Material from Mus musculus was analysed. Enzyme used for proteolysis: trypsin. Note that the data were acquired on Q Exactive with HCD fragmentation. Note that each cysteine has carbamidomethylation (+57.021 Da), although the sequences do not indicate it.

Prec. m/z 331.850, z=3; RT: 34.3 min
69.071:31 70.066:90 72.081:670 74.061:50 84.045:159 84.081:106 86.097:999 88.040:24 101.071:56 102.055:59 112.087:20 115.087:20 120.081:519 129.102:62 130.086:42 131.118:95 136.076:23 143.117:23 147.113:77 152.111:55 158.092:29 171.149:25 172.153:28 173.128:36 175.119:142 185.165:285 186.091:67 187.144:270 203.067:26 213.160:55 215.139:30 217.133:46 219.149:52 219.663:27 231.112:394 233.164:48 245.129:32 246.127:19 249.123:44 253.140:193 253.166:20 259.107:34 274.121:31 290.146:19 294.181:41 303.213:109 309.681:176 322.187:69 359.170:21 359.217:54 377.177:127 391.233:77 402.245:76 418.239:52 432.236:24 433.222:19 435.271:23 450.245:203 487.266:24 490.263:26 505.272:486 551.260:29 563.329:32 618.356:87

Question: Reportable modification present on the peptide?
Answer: The answer is no.

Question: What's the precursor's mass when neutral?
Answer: Neutral mass: 992.528 Da; formula: (m/z − 1.00728) × 3.

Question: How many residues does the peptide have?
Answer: It contains 8 residues.

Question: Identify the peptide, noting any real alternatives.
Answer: EFVISDRK
Assignment confidence: high
Alternative assignments: none

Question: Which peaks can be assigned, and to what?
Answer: 72.081 imm. V; 74.061 y1^2; 84.045 imm. E-H2O; 84.081 imm. K-NH3; 86.097 imm. L/I; 88.040 imm. D; 102.055 a1; 112.087 imm. R-NH3; 120.081 imm. F; 129.102 y1-H2O; 130.086 y1-NH3; 147.113 y1; 152.111 y2^2; 185.165 internal VI-CO; 203.067 internal SD; 213.160 internal VI; 249.123 a2; 253.140 y4^2; 259.107 b2-H2O; 303.213 y2; 309.681 y5^2; 359.217 y6^2; 418.239 y3; 487.266 y4-H2O; 505.272 y4; 618.356 y5